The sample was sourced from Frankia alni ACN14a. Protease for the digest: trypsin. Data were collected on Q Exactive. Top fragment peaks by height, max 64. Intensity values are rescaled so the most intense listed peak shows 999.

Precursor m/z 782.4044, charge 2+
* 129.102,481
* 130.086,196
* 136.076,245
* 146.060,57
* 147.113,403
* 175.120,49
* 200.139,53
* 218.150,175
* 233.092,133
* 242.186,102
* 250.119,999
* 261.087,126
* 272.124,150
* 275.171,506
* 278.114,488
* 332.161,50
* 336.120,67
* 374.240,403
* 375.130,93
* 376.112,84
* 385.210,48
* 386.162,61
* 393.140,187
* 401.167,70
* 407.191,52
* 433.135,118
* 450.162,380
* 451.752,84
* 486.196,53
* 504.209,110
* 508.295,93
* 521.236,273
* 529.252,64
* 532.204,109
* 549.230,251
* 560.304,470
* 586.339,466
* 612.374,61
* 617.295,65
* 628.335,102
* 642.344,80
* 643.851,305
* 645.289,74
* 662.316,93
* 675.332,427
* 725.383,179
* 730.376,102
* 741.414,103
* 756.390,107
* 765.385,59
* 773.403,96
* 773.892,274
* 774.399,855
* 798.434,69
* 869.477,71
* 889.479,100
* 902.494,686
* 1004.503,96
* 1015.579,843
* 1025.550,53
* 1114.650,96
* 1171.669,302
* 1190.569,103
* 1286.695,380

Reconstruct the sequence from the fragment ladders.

The precursor m/z of 782.4044 at charge 2+ translates to a neutral mass of 1562.794 Da.

The y series goes from the C-terminus, and its starting value is water plus a proton (19.018):
y1 147.113: +128.095 = K
y2 218.150: +71.037 = A
y3 275.171: +57.021 = G
y4 374.240: +99.069 = V
y ion 560.304: +186.064 = possibly W, or A + D, or E + G (order not shown)
y ion 675.332: +115.028 = D
y ion 774.399: +99.067 = V
y ion 902.494: +128.095 = K
y ion 1015.579: +113.085 = L/I
y ion 1114.650: +99.071 = V
y ion 1171.669: +57.019 = G
y ion 1286.695: +115.026 = D
Last y ion to whole peptide (MH+): 277.11 = possibly N + Y (order not shown)

b series, read from the N-terminus, beginning at a proton (1.007):
b2 278.114: +277.107 = possibly N + Y (order not shown)
b3 393.140: +115.026 = D
b4 450.162: +57.022 = G
b5 549.230: +99.068 = V
b6 662.316: +113.086 = L/I
b8 889.479: +227.163 = possibly K + V (order not shown)
b9 1004.503: +115.024 = D
b ion 1190.569: +186.066 = possibly W, or A + D, or E + G (order not shown)

Sequence with mass gaps: [gap 277.107]DGVLKVD[gap 186.066]VGAK. Leu and Ile weigh the same, so both are written L.

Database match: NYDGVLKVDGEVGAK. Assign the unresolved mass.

NY weighs 277.106, for the gap of 277.107.
GE weighs 186.064, for the gap of 186.066.
The whole peptide comes to 1562.794 Da, against 1562.794 measured.

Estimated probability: 99%
Peak annotations: 129.102 = y1-H2O, 130.086 = y1-NH3, 136.076 = imm(Y), 147.113 = y1, 200.139 = y2-H2O, 218.150 = y2, 242.186 = internal LK, 250.119 = a2, 261.087 = b2-NH3, 272.124 = internal DGV, 275.171 = y3, 278.114 = b2, 336.120 = internal YDG, 374.240 = y4, 375.130 = b3-H2O, 376.112 = b3-NH3, 385.210 = internal DGVL, 393.140 = b3, 401.167 = internal VDGE, 433.135 = b4-NH3, 450.162 = b4, 451.752 = y9 2+, 508.295 = y10 2+, 521.236 = a5, 532.204 = b5-NH3, 549.230 = b5, 560.304 = y6, 586.339 = y12 2+, 643.851 = y13 2+, 645.289 = b6-NH3, 662.316 = b6, 675.332 = y7, 725.383 = y14 2+, 756.390 = y8-H2O, 773.403 = prec-H2O 2+, 773.892 = prec-NH3 2+, 774.399 = y8, 889.479 = b8, 902.494 = y9, 1004.503 = b9, 1015.579 = y10, 1114.650 = y11, 1171.669 = y12, 1190.569 = b11, 1286.695 = y13